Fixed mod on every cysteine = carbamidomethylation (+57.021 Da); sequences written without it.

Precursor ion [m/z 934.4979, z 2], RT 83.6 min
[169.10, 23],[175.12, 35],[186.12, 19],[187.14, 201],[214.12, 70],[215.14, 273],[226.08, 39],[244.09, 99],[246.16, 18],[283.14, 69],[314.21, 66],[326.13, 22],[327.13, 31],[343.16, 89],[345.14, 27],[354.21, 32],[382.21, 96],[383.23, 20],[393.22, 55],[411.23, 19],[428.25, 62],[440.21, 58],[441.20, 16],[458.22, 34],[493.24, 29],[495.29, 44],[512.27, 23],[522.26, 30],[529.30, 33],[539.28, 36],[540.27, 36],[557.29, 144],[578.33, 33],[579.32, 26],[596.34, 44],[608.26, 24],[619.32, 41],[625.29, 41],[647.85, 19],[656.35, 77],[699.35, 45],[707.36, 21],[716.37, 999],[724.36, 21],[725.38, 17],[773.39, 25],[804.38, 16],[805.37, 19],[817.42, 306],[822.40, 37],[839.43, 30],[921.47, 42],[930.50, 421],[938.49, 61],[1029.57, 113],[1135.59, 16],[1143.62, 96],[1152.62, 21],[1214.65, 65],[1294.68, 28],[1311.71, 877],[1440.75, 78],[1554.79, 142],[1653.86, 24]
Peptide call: TLVNEPANVLTPPEFAR, 99%
Elemental formula: C84H134N22O26 | Calculated mass: 1866.9840 Da | Precursor mass error: -1.5 ppm | Cleavages seen: 14 of 16 | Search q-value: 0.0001 | Residues whose order the peaks leave open: T1-L2, P13-E14
Annotated peaks:
| m/z | ion |
|---|---|
| 169.10 | internal-PA |
| 175.12 | y1 |
| 186.12 | internal-VN-CO |
| 187.14 | a2 |
| 214.12 | internal-VN |
| 215.14 | b2 |
| 226.08 | internal-NE-H2O |
| 244.09 | internal-NE |
| 246.16 | y2 |
| 283.14 | internal-PAN |
| 314.21 | b3 |
| 343.16 | internal-VNE |
| 382.21 | internal-PANV |
| 393.22 | y3 |
| 411.23 | b4-NH3 |
| 428.25 | b4 |
| 440.21 | internal-VNEP |
| 495.29 | internal-PANVL |
| 529.30 | a5 |
| 539.28 | b5-H2O |
| 540.27 | b5-NH3 |
| 557.29 | b5 |
| 596.34 | internal-PANVLT |
| 619.32 | y5 |
| 647.85 | y12-NH3 2+ |
| 656.35 | y12 2+ |
| 699.35 | y6-NH3 |
| 716.37 | y6 |
| 725.38 | b7 |
| 817.42 | y7 |
| 822.40 | b8-NH3 |
| 839.43 | b8 |
| 921.47 | b9-NH3 |
| 930.50 | y8 |
| 938.49 | b9 |
| 1029.57 | y9 |
| 1135.59 | b11-NH3 |
| 1143.62 | y10 |
| 1152.62 | b11 |
| 1214.65 | y11 |
| 1294.68 | y12-NH3 |
| 1311.71 | y12 |
| 1440.75 | y13 |
| 1554.79 | y14 |
| 1653.86 | y15 |

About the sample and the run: Sample from Methylocystis hydrogenophila. Sample conditions: strain: SC2; material: cells. Enzymatic digestion was performed using trypsin. Tandem mass spectra were obtained on Q Exactive.